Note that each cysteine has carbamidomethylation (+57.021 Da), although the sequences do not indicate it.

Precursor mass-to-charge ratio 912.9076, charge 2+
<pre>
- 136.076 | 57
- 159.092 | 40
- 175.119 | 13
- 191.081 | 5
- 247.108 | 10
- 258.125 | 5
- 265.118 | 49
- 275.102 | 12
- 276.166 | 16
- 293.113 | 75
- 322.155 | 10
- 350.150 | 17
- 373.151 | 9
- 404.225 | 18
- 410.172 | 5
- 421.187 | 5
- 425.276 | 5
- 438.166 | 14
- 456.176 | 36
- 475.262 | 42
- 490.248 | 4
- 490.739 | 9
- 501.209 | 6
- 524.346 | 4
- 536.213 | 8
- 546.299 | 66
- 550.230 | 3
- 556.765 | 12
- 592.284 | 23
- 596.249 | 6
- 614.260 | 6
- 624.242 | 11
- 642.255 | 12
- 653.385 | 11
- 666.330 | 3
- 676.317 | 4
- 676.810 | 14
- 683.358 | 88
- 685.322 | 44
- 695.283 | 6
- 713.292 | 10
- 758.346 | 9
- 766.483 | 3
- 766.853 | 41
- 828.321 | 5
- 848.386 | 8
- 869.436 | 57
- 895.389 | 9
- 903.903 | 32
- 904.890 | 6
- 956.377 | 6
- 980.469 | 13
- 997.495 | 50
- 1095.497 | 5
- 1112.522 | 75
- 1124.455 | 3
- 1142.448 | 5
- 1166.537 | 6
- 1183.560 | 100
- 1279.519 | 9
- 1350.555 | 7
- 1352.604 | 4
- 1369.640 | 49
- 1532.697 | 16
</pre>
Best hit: EYYWADQWHAAQTR - almost certain
Mods: none
Molecular formula: C84H109N23O24
Calculated monoisotopic mass: 1823.8016 Da
Share of listed intensity explained: 95%
Bond coverage: 13 of 13
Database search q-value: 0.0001
Observed mass: 1823.801 Da
Stretches of unproven order: none
Assignments:
<pre>
- 136.076 | 57 (imm. Y)
- 159.092 | 40 (imm. W)
- 175.119 | 13 (y1+)
- 191.081 | 5 (?)
- 247.108 | 10 (?)
- 258.125 | 5 (internal WA)
- 265.118 | 49 (a2+)
- 275.102 | 12 (b2-H2O+)
- 276.166 | 16 (y2+)
- 293.113 | 75 (b2+)
- 322.155 | 10 (internal YW-CO)
- 350.150 | 17 (internal YW)
- 373.151 | 9 (internal WAD)
- 404.225 | 18 (y3+)
- 410.172 | 5 (?)
- 421.187 | 5 (internal YWA)
- 425.276 | 5 (?)
- 438.166 | 14 (b3-H2O+)
- 456.176 | 36 (b3+)
- 475.262 | 42 (y4+)
- 490.248 | 4 (y8-H2O++)
- 490.739 | 9 (y8-NH3++)
- 501.209 | 6 (internal WADQ)
- 524.346 | 4 (?)
- 536.213 | 8 (internal YWAD)
- 546.299 | 66 (y5+)
- 550.230 | 3 (?)
- 556.765 | 12 (y9++)
- 592.284 | 23 (y10++)
- 596.249 | 6 (?)
- 614.260 | 6 (a4+)
- 624.242 | 11 (b4-H2O+)
- 642.255 | 12 (b4+)
- 653.385 | 11 (?)
- 666.330 | 3 (y6-NH3+)
- 676.317 | 4 (y11-H2O++)
- 676.810 | 14 (y11-NH3++)
- 683.358 | 88 (y6+)
- 685.322 | 44 (y11++)
- 695.283 | 6 (b5-H2O+)
- 713.292 | 10 (b5+)
- 758.346 | 9 (y12-NH3++)
- 766.483 | 3 (?)
- 766.853 | 41 (y12++)
- 828.321 | 5 (b6+)
- 848.386 | 8 (y13++)
- 869.436 | 57 (y7+)
- 895.389 | 9 (?)
- 903.903 | 32 (p-H2O++)
- 904.890 | 6 (?)
- 956.377 | 6 (b7+)
- 980.469 | 13 (y8-NH3+)
- 997.495 | 50 (y8+)
- 1095.497 | 5 (y9-NH3+)
- 1112.522 | 75 (y9+)
- 1124.455 | 3 (b8-H2O+)
- 1142.448 | 5 (b8+)
- 1166.537 | 6 (y10-NH3+)
- 1183.560 | 100 (y10+)
- 1279.519 | 9 (b9+)
- 1350.555 | 7 (b10+)
- 1352.604 | 4 (y11-NH3+)
- 1369.640 | 49 (y11+)
- 1532.697 | 16 (y12+)
</pre>

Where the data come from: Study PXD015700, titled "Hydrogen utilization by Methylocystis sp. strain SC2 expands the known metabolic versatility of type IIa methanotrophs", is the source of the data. The sample derives from Methylocystis hydrogenophila. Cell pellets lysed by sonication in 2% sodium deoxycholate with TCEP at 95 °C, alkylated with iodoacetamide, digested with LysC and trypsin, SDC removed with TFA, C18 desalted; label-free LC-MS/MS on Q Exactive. Sample conditions: strain: SC2; material: cells. Digest: trypsin. The instrument was Q Exactive.